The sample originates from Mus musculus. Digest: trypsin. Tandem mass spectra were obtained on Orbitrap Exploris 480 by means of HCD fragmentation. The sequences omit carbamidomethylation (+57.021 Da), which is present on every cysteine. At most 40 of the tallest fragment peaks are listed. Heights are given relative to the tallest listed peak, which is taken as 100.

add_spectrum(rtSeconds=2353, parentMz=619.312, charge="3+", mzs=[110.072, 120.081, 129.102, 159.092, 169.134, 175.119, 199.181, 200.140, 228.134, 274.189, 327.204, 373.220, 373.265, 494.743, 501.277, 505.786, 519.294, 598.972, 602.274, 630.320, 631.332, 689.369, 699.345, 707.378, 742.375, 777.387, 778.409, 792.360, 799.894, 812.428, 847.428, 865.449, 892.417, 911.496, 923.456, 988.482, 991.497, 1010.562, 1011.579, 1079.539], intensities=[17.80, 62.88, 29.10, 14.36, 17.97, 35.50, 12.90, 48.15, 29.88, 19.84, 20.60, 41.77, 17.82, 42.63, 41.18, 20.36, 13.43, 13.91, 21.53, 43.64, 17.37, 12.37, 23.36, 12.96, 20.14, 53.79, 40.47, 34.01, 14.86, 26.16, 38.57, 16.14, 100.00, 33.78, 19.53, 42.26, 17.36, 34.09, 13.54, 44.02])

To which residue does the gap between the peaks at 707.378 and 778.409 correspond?
The two peaks differ by 71.031; this matches alanine (A), residue mass 71.037.

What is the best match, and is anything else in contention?
KYGGISTASVDFEQPTR 99%

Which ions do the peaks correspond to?
imm. F = 120.081 | y1 = 175.119 | int. GGI = 228.134 | y3 = 373.220 | y4 = 501.277 | b5 = 519.294 | y5 = 630.320 | b7-H2O = 689.369 | b7 = 707.378 | y6 = 777.387 | b8 = 778.409 | b9-H2O = 847.428 | b9 = 865.449 | y7 = 892.417 | y8 = 991.497 | b11 = 1079.539

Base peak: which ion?
What appears at m/z 892.417 is y7, namely the last 7 residues (DFEQPTR), charge 1+.

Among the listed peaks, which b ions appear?
b5, b7, b8, b9 and b11.

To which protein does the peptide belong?
RNA-binding protein 10 (Rbm10, Q99KG3), residues 837 to 853.